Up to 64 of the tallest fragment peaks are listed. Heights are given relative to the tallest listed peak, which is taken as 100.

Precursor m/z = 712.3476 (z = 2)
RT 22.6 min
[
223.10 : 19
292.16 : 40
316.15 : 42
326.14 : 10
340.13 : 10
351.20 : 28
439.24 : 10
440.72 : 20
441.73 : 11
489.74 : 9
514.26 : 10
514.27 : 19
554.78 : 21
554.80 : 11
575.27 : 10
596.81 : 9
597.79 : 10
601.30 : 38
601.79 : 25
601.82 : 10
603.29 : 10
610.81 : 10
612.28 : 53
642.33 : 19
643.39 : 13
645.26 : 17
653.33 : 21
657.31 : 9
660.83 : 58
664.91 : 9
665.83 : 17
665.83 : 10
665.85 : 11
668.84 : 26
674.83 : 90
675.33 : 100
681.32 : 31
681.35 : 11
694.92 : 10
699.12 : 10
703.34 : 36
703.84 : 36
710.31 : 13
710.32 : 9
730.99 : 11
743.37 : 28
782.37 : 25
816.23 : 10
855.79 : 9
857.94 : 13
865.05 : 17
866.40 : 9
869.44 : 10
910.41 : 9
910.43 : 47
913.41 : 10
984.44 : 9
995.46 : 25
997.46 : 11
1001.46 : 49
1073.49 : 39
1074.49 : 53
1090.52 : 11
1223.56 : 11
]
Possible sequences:
* SIDIDHTQYKFG (firm)
PTMs: none
Elemental formula: C64H94N16O21
Precursor error: +1.9 ppm
Bond coverage: 11 of 11
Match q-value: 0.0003
Stretches of unproven order: none
Assigned peaks: {"351.20": "y3", "514.27": "y4", "642.33": "y5", "743.37": "y6", "440.72": "y7(2+)", "995.46": "y8", "554.78": "y9(2+)", "1223.56": "y10", "612.28": "y10(2+)", "668.84": "y11(2+)", "316.15": "b3", "681.32": "b6", "782.37": "b7", "910.43": "b8", "1073.49": "b9", "601.30": "b10(2+)", "674.83": "b11(2+)", "1090.52": "y9-H2O", "603.29": "y10-H2O(2+)", "665.83": "b11-H2O(2+)", "653.33": "a6", "703.34": "parent-H2O(2+)", "703.84": "parent-NH3(2+)", "675.33": "b11(2+) M+1"}

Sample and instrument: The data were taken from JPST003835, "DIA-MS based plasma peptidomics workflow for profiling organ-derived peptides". Species of origin: Mus musculus. Protease treatment was omitted before the peptides were measured. The peptides were measured on timsTOF HT.